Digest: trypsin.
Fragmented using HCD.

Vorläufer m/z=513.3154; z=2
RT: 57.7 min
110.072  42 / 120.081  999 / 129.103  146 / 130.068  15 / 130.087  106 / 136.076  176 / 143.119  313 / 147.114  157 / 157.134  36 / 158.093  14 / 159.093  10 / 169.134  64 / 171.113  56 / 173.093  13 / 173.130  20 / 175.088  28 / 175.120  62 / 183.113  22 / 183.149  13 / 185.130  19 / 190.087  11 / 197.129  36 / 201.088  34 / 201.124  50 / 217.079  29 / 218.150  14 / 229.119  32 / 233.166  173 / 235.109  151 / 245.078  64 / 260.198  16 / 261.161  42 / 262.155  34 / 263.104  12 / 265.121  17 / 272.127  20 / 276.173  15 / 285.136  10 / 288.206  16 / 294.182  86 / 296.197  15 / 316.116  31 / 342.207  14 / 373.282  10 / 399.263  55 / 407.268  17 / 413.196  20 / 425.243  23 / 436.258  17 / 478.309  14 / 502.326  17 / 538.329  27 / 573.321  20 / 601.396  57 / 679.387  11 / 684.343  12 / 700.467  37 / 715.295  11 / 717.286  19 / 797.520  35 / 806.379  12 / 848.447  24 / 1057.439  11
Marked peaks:
y1-H2O	129.10
y1-NH3	130.09
y1	147.11
a2	201.12
b2	229.12
y2	260.20
y3	373.28
y7++	399.26
b4	425.24
y4	502.33
y5	601.40
y6	700.47
y7	797.52
Leading candidate: LDPVVELLK - confident, 99%
Mods: none; Calculated monoisotopic mass: 1024.6168 Da; Cleavages seen: 7 of 8; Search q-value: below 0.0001; Precursor neutral mass: 1024.616 Da; Stretches of unproven order: L1-D2